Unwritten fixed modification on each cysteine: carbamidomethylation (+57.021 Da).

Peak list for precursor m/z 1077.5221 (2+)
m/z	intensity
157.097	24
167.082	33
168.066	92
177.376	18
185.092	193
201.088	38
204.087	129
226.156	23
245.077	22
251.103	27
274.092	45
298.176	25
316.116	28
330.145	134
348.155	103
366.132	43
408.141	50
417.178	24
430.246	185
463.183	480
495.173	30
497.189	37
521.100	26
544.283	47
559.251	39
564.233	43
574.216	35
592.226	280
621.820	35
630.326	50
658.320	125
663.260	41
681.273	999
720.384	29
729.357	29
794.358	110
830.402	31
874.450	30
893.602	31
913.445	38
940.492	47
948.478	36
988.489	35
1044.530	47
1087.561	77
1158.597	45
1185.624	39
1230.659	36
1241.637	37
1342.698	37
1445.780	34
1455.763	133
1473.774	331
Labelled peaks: 681.273 -> y6+; 463.183 -> internal PSYD; 1473.774 -> b14+; 592.226 -> internal PSYDE; 185.092 -> internal PS; 430.246 -> b4+; 330.145 -> internal PSY-H2O; 1455.763 -> b14-H2O+; 658.320 -> internal PPSYNV; 794.358 -> y7+; 348.155 -> internal PSY; 1087.561 -> b10+; 408.141 -> internal YDE; 630.326 -> b12++; 544.283 -> b10++; 1158.597 -> b11+; 366.132 -> internal SYD; 663.260 -> y6-H2O+; 559.251 -> internal PPSYN; 201.088 -> y2-H2O+; 1241.637 -> b12-H2O+; 497.189 -> y4+; 988.489 -> b9+; 1445.780 -> a14+; 167.082 -> internal PS-H2O; 495.173 -> internal SYDE; 874.450 -> b8+; 316.116 -> y3-H2O+; 251.103 -> internal SY; 298.176 -> internal LPS; 157.097 -> internal PS-CO; 226.156 -> internal PK; 245.077 -> internal DE
Putative peptide: GFPKPPSYNVATTLPSYDEA
Est. probability: 0.90
Mods: none
Mass error: -1.0 ppm
Backbone bonds with an ion: 9 of 19
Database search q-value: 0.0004
Protein match: NEDD4 family-interacting protein 1 (Ndfip1, Q8R0W6)
Location: 60-79
Organism: Mus musculus
Observed mass: 2153.030 Da

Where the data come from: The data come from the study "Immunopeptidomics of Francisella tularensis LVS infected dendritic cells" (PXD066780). Note that the peptides were measured with no protease digestion. For these measurements the instrument was Q Exactive.